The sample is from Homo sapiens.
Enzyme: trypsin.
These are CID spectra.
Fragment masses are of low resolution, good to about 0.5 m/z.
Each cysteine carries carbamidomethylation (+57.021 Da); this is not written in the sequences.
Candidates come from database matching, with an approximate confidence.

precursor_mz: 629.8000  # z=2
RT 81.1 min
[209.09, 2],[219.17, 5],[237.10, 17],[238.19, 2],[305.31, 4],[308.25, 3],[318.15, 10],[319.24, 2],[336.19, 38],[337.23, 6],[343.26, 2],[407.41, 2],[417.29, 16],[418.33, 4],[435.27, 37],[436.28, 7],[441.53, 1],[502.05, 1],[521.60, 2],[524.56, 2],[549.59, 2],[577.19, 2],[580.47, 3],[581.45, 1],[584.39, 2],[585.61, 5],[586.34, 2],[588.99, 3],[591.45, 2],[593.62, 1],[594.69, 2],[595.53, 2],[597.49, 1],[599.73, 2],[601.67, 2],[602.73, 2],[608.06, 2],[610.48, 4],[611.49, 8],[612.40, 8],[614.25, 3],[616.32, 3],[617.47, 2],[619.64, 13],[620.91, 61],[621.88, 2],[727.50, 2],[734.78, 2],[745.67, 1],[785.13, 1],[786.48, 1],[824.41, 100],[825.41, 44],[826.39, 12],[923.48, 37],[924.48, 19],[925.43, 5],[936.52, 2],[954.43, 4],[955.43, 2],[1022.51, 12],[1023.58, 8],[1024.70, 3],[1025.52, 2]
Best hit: (+27.99)-AHVVPCFDASK - 65% / none of these - 35%
Ions assigned:
305.31	y3
824.41	y7
923.48	y8
1022.51	y9
580.47	y10^2
237.10	b2
336.19	b3
435.27	b4
954.43	b8
219.17	b2-H2O
318.15	b3-H2O
417.29	b4-H2O
308.25	a3
407.41	a4
620.91	prec-H2O^2
418.33	b4-H2O isotope
436.28	b4 isotope
825.41	y7 isotope
924.48	y8 isotope
955.43	b8 isotope
1023.58	y9 isotope